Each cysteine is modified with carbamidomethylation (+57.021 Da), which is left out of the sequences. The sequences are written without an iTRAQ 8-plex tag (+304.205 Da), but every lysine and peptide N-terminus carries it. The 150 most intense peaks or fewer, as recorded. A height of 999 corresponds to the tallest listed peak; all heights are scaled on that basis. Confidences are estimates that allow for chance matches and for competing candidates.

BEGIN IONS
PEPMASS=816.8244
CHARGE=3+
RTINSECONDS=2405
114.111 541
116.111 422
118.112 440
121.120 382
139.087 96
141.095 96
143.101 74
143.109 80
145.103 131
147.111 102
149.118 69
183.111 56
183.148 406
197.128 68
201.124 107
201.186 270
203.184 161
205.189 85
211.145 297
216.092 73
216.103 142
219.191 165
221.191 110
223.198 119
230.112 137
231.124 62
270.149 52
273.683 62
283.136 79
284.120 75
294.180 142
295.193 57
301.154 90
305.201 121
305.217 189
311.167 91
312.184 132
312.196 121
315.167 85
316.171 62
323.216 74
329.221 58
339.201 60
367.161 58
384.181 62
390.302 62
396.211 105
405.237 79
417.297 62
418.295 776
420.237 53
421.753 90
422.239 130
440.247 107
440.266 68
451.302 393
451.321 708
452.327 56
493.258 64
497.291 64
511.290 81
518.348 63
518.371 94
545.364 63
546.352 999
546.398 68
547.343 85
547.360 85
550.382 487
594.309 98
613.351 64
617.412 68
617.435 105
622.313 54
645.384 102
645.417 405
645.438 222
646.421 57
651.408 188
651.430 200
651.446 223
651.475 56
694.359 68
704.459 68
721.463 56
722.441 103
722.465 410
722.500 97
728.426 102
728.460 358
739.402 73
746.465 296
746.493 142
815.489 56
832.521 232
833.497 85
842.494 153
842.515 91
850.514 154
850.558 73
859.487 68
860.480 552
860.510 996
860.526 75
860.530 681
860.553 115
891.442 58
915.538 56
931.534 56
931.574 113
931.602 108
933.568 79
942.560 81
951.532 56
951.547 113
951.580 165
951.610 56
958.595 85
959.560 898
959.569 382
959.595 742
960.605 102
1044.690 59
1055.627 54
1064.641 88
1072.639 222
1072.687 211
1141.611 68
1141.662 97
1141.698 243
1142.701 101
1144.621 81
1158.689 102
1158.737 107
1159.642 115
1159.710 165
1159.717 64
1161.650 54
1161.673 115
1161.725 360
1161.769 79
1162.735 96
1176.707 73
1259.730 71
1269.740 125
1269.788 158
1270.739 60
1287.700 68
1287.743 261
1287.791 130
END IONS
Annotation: 451.321 y1, 550.382 y2, 651.430 y3, 722.465 y4, 850.514 y5, 951.580 y6, 1064.641 y7, 1161.725 y8, 645.384 y9 2+, 418.295 b1, 546.352 b2, 645.417 b3, 746.465 b4, 860.510 b5, 959.595 b6, 1072.687 b7, 1159.710 b8, 1287.743 b9, 704.459 y4-H2O, 832.521 y5-H2O, 833.497 y5-NH3, 933.568 y6-H2O, 728.460 b4-H2O, 842.494 b5-H2O, 942.560 b6-NH3, 1055.627 b7-NH3, 1141.698 b8-H2O, 1269.740 b9-H2O, 390.302 a1, 518.348 a2, 617.435 a3, 183.111 internal-VT-H2O, 183.148 internal-PL-CO, 201.124 internal-VT, 211.145 internal-PL, 230.112 internal-TQ, 315.167 internal-VTN, 339.201 internal-QPL, 440.247 internal-QPLT, 114.111 reporter, 116.111 reporter, 118.112 reporter, 121.120 reporter, 452.327 y1 isotope, 646.421 b3 isotope, 960.605 b6 isotope, 1142.701 b8-H2O isotope, 1162.735 y8 isotope, 1270.739 b9-H2O isotope
Peptide matches:
* LQVTNVLSQPLTQATVK (99%)
PTMs: only the fixed ones; Elemental formula: C95[13C]14H190N28[15N]2O32; Monoisotopic mass: 2447.4573 Da; Error: -2.4 ppm; Share of listed intensity explained: 52%; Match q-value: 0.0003; Protein match: Dolichyl-diphosphooligosaccharide--protein glycosyltransferase subunit 2 (RPN2, A0ABI8AH34); Taxon: Felis catus; Neutral mass: 2447.451 Da

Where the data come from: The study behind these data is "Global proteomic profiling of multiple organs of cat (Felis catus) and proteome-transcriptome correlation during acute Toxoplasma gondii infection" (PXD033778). Sample origin: Felis catus. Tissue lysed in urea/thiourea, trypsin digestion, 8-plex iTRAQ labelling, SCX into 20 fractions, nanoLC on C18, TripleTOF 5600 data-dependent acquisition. Sample conditions: time: 7 days post-infection. The proteins were cleaved with trypsin. The data come from TripleTOF 5600.